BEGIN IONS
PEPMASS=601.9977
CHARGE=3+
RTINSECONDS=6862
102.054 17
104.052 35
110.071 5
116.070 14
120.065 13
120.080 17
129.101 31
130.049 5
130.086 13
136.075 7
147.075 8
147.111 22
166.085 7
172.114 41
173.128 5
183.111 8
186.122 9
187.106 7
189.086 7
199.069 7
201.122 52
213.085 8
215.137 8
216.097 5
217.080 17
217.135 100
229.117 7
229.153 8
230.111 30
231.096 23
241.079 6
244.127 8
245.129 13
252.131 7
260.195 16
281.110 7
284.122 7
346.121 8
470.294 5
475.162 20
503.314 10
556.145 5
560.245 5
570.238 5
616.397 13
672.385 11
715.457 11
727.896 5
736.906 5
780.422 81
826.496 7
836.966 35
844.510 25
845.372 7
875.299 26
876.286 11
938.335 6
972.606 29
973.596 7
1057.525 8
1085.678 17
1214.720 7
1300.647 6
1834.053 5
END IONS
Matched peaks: 147.11 = y1; 260.20 = y2; 503.31 = y5; 616.40 = y6; 715.46 = y7; 844.51 = y8; 972.61 = y9; 1085.68 = y10; 1214.72 = y11; 672.39 = y12++; 736.91 = y13++; 780.42 = y14++; 836.97 = y15++; 245.13 = b2; 129.10 = y1-H2O; 130.09 = y1-NH3; 826.50 = y8-H2O; 727.90 = y13-H2O++; 217.14 = a2; 173.13 = internal LS-CO; 183.11 = internal LS-H2O; 189.09 = internal SE-CO; 199.07 = internal SE-H2O; 201.12 = internal LS; 217.08 = internal SE; 229.12 = internal EV; 244.13 = internal SGV; 346.12 = internal SEE; 470.29 = internal IKEV; 475.16 = internal SEEE; 102.05 = imm. E; 104.05 = imm. M
Putative IDs:
* MLSEEEIKEVISGVLK [0.99]
Modifications: none
Theoretical neutral mass: 1802.9700 Da
Precursor error: +0.7 ppm
Bond coverage: 13 of 15
From protein: GatB/YqeY domain-containing protein (GXM18_13005, A0ABX6JBZ7)
Precursor neutral mass: 1802.971 Da

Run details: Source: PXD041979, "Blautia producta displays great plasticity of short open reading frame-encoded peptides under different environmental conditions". Sample organism: Blautia producta ATCC 27340 = DSM 2950. Sample conditions: strain: DSM 2950; genome: CP039126; material: cells; time: exponential phase; medium: YCFA; extract: low-molecular-weight fraction, basic depletion (ACN/TEAB). Proteins were cut into peptides with trypsin. Fragmentation by HCD.